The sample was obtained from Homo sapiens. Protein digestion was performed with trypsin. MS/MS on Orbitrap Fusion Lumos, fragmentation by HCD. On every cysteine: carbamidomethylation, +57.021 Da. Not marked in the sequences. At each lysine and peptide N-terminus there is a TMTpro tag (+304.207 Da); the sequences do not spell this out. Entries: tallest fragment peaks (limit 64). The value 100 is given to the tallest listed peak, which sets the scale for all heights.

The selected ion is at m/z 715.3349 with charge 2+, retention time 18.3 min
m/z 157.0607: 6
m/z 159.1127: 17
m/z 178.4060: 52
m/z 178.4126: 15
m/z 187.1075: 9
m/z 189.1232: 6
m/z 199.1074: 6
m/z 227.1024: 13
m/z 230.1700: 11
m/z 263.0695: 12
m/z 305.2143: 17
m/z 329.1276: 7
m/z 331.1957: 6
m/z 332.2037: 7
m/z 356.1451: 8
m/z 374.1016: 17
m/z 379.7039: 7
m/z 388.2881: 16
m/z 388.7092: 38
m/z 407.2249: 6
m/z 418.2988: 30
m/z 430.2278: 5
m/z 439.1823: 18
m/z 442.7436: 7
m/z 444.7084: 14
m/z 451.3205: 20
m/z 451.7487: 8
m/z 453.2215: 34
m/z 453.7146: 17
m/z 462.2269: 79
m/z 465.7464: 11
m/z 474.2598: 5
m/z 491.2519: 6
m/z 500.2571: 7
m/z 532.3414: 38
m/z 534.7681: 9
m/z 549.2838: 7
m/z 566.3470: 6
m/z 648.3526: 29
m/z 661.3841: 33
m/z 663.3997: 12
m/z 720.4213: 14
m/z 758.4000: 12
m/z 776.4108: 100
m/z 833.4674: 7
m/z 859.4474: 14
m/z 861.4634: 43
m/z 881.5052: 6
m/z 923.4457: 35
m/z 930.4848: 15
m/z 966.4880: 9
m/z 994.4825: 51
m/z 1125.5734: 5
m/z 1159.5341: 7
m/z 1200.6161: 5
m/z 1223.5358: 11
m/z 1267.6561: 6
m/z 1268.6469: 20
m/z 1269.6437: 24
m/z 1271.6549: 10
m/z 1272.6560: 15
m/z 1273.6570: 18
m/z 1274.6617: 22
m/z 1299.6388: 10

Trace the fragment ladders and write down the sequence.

The precursor has m/z 715.3349 and charge 2+, which gives a neutral mass of 1428.655 Da.

b series, read from the N-terminus, starting from a proton (1.007):
b1 418.2988: +417.2915 = L/I with the terminal +304.21
b2 532.3414: +114.0426 = N
b3 661.3841: +129.0427 = E
b4 776.4108: +115.0267 = D
b5 923.4457: +147.0349 = M(+15.99)
b6 994.4825: +71.0368 = A
How far from the last b ion to MH+ minus water? 417.17 = a gap, left open

Combined: LNEDM(ox)A[417.17 Da]. These steps give only the mass of each gap. Read L as L or I.

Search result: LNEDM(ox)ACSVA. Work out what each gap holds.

417.17 = C(cam)SVA (calculated 417.168)
Whole peptide: calculated 1428.655 Da, measured 1428.655.

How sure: near certain, 99%
Peak identities: 776.4108 b4; 994.4825 b6; 532.3414 b2; 923.4457 b5; 661.3841 b3; 418.2988 b1; 305.2143 whole tag; 930.4848 b6-CH4SO; 859.4474 b5-CH4SO; 758.4000 b4-H2O; 1223.5358 b8-H2O; 966.4880 a6; 189.1232 y2